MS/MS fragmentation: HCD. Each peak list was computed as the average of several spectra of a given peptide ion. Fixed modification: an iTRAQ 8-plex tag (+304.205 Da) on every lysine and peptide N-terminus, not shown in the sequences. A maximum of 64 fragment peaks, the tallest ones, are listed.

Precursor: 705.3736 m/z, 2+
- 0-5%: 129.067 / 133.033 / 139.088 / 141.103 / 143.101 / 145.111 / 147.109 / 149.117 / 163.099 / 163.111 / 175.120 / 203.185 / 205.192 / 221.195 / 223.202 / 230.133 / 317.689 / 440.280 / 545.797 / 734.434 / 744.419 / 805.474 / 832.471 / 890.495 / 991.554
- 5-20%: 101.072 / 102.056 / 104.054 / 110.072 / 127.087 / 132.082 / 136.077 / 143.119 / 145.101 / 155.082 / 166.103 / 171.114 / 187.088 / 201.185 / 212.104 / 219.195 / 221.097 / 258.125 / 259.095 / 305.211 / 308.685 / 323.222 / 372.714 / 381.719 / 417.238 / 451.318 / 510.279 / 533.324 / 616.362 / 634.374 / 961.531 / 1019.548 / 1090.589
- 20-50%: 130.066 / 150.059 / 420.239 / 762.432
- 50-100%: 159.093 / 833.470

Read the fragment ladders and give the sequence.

The precursor sits at m/z 705.3736 with charge 2+, so the neutral mass is 1408.733 Da.

b ladder from the N-terminus, baseline proton = 1.007:
b1 420.239: +419.232 = D with the terminal +304.21
b2 533.324: +113.085 = L/I
b3 634.374: +101.050 = T
b4 762.432: +128.058 = Q
b5 833.470: +71.038 = A
b6 1019.548: +186.078 = W
b7 1090.589: +71.041 = A
From the last b ion to the whole peptide (MH+ - H2O): 301.14 = residues not identified by this step

Combined: DLTQAWA(301.14 Da). These steps give only the mass of each gap. Each L may be isoleucine.

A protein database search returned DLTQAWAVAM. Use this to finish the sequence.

- VAM: calculated 301.146, observed 301.14
Its calculated mass is 1408.733 Da, and the precursor gives 1408.733.

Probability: 99%
Peak annotations:
m/z 150.059: y(1)+
m/z 221.097: y(2)+
m/z 420.239: b(1)+
m/z 533.324: b(2)+
m/z 634.374: b(3)+
m/z 762.432: b(4)+
m/z 833.470: b(5)+
m/z 1019.548: b(6)+
m/z 1090.589: b(7)+
m/z 616.362: b(3)-H2O+
m/z 744.419: b(4)-H2O+
m/z 734.434: a(4)+
m/z 805.474: a(5)+
m/z 991.554: a(6)+
m/z 143.119: int AV-CO
m/z 171.114: int AV
m/z 230.133: int AW-CO
m/z 258.125: int AW
m/z 101.072: Imm-Q
m/z 104.054: Imm-M
m/z 159.093: Imm-W
m/z 305.211: intact tag